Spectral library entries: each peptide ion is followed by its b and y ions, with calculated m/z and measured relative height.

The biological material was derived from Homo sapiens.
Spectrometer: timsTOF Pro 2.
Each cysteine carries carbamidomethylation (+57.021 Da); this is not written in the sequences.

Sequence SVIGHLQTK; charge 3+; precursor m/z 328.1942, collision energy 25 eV
248.160 16 y2
313.685 100 y5++
342.195 35 y6++
376.219 30 y3
489.303 18 y4
626.362 45 y5
683.383 56 y6
796.468 22 y7

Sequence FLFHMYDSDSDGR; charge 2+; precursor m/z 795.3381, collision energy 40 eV
261.160 100 b2
408.228 23 b3
434.199 32 y4
545.287 51 b4
549.226 41 y5
636.258 59 y6
676.328 65 b5
751.285 34 y7
839.391 18 b6
914.349 40 y8
954.418 21 b7
1045.389 61 y9
1156.477 36 b9
1182.448 60 y10
1329.516 14 y11
1358.536 46 b11

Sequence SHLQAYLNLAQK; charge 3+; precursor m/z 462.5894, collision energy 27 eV
275.171 29 y2
346.208 29 y3
459.293 41 y4
466.241 48 b4
537.278 43 b5
573.336 100 y5
686.420 43 y6
700.341 49 b6
813.425 25 b7

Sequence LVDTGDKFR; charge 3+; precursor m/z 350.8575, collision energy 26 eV
213.160 48 b2
283.158 40 y4++
322.187 36 y2
362.193 45 y6++
419.706 23 y7++
450.282 24 y3
469.241 29 y8++
565.309 23 y4
622.331 100 y5
723.378 69 y6
729.378 18 b7
838.405 58 y7

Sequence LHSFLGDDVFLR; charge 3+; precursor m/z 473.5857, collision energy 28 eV
251.150 34 b2
288.203 43 y2
338.182 33 b3
435.271 100 y3
485.251 21 b4
534.340 29 y4
566.277 24 b10++
598.335 14 b5
649.367 36 y5
653.333 25 y11++
655.356 18 b6
764.394 14 y6
770.383 19 b7
821.415 20 y7
885.410 16 b8
934.499 16 y8
984.479 6 b9

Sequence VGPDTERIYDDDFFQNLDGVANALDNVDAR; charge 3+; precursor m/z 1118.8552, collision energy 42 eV
361.183 86 y3
460.251 35 y4
574.294 59 y5
689.321 63 y6
778.887 71 y15++
802.405 70 y7
868.452 71 b8
873.442 70 y8
956.921 28 b16++
987.485 45 y9
1013.463 68 b17++
1058.522 60 y10
1070.977 55 b18++
1099.487 36 b19++
1149.021 38 b20++
1184.540 77 b21++
1214.612 39 y12
1277.080 100 b23++
1333.622 52 b24++
1376.596 51 b12
1497.691 56 b27++
1523.665 16 b13
1556.766 42 y15

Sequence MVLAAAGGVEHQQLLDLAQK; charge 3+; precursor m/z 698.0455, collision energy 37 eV
231.116 26 b2
275.171 9 y2
344.200 12 b3
346.208 49 y3
415.237 20 b4
459.293 15 y4
486.274 11 b5
557.312 10 b6
574.320 10 y5
597.336 23 y10++
646.824 8 b13++
661.857 9 y11++
687.404 10 y6
703.366 10 b14++
711.391 20 y12++
739.902 11 y13++
759.909 5 b15++
768.412 55 y14++
770.423 7 b9
800.488 16 y7
803.931 38 y15++
839.450 44 y16++
874.968 69 y17++
928.546 18 y8
931.510 100 y18++
973.512 7 b19++
981.044 14 y19++
1056.605 6 y9
1193.664 4 y10
1322.706 5 y11
1405.726 1 b14